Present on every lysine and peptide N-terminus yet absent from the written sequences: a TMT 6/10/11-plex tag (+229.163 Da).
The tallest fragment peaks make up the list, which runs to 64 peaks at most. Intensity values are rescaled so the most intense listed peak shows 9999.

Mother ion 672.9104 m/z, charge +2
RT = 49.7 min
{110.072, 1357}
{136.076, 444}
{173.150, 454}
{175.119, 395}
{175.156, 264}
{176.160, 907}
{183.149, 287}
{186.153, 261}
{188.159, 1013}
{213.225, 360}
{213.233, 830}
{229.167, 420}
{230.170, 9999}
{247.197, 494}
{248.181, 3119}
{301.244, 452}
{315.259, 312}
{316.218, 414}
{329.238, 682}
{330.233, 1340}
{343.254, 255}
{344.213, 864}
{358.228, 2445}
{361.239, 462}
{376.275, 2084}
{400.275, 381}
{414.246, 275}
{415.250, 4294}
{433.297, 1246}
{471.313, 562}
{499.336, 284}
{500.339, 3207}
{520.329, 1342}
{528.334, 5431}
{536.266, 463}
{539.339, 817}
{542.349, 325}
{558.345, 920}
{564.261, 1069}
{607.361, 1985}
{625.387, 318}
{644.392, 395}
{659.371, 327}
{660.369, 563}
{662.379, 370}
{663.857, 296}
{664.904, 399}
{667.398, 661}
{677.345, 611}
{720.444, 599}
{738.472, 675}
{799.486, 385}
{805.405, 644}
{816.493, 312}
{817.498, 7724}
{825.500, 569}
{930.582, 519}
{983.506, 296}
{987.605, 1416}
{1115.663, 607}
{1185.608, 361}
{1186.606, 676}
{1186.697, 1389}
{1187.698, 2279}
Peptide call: QGLPLSSGK
Assignment confidence: 0.99
Modifications: only the fixed ones; Formula: C54[13C]8H107N13[15N]2O17; Cleavages seen: 8 of 8; Precursor neutral mass: 1343.806 Da; Stretches of unproven order: none
Assigned peaks:
- 230.17: cleaved tag
- 330.23: a1
- 358.23: b1
- 376.28: y1
- 415.25: b2
- 433.30: y2
- 500.34: a3
- 520.33: y3
- 528.33: b3
- 607.36: y4
- 625.39: b4
- 720.44: y5
- 738.47: b5
- 799.49: y6-H2O
- 817.50: y6
- 825.50: b6
- 930.58: y7
- 987.61: y8

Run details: Taxonomy: Equus caballus. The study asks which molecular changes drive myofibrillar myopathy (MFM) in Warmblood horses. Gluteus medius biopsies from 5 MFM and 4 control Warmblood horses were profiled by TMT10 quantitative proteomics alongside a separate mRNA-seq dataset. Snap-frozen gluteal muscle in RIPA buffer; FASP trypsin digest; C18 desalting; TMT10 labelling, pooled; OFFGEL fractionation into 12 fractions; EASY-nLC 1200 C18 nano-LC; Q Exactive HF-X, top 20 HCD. Recorded for this sample: strain: Warmblood; material: gluteus medius muscle; mixed groups: myofibrillar myopathy and control horses in one TMT10 set; extract: RIPA buffer protein extract, tryptic peptides. The proteins had been digested by trypsin.